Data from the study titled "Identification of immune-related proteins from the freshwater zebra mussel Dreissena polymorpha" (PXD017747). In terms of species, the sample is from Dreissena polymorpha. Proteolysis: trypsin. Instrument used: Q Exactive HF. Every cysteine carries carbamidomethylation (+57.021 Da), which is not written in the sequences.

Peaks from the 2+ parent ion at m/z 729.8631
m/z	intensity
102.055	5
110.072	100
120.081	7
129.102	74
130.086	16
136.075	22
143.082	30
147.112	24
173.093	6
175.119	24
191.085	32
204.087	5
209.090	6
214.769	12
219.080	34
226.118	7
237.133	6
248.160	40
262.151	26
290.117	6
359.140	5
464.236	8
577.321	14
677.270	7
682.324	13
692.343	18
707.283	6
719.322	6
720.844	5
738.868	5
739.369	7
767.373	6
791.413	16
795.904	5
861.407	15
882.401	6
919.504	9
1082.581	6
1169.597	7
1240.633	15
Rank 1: SMASYKVDISE(me)SK
P(correct): 55%
Observed mass: 1457.712 Da
Fragment matches: y1 +K 147.112, y4 +SE(me)S 464.236, y5 +I 577.321, y6 +D 692.343, y7 +V 791.413, y8 +K 919.504, y9 +Y 1082.581, y10 +S 1169.597, y11 +A 1240.633, b2 +SM 219.080, b3 +A 290.117, b7 767.373, b8 +D 882.401, y1-18 129.102, y1-17 130.086, b4-18 359.140, a2 191.085, p-18(2+) 720.844, imm. Y 136.075